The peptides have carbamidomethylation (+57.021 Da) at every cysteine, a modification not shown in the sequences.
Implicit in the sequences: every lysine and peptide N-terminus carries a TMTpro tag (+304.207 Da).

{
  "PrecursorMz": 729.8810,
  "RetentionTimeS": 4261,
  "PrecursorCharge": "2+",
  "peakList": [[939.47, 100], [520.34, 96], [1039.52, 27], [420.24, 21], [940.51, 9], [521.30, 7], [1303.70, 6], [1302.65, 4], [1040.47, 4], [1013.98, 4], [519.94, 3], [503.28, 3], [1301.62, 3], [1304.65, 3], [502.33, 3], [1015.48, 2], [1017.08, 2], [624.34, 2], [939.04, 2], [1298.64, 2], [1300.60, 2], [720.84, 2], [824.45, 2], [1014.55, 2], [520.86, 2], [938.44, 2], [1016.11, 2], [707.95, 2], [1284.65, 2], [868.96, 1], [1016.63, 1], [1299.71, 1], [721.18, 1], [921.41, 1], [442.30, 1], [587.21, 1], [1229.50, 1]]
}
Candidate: DGFTVDPTFR, probability 0.99
Mods: only the fixed ones
Precursor error: -0.1 ppm
Bond coverage: 5 of 9
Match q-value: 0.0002
Protein match: Glutathione hydrolase proenzyme (KY5_6696, A0A291QJS0)
Protein positions: 162-171
Protein's organism: Streptomyces formicae
Observed mass: 1457.747 Da
Order not fixed by the main ion series: G2-F3, T4-V5, P7-F9
Marked peaks:
* 420.24 = b1+
* 502.33 = y4-H2O+
* 503.28 = y4-NH3+
* 520.34 = y4+
* 624.34 = b3+
* 824.45 = b5+
* 939.47 = b6+
* 940.51 = b6+ M+1
* 1039.52 = y9+
* 1040.47 = y9+ M+1
* 1284.65 = b9+

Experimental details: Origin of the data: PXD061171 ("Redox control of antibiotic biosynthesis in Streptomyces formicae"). The sample is from Streptomyces formicae. Sample conditions: material: whole-cell biomass; medium: SFM agar; time: 5 days growth. Protein cleavage by trypsin. Measured on Orbitrap Eclipse (CID). MS2 resolution: low (0.5 m/z tolerance).